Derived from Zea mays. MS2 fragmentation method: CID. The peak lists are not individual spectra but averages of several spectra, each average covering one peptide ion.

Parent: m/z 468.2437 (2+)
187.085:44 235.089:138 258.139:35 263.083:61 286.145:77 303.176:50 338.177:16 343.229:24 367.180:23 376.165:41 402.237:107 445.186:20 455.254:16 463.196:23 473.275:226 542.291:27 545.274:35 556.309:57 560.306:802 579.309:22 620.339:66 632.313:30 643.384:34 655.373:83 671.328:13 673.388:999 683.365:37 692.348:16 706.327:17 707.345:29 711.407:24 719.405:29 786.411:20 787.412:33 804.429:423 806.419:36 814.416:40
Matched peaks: y3 303.18, y4 402.24, y5 473.28, y6 560.31, y7 673.39, y8 804.43, b2 263.08, b3 376.17, b4 463.20, y3-NH3 286.15, y6-H2O 542.29, y7-H2O 655.37, y8-H2O 786.41, b4-H2O 445.19, a2 235.09, int SAV 258.14
Proposed peptides:
1) MMLSAVAGR - firm, 99%
Molecular formula: C38H70N12O11S2; Theoretical neutral mass: 934.4728 Da; Intensity explained: 83%; Bonds covered: 6 of 8; Stretches of unproven order: A7-R9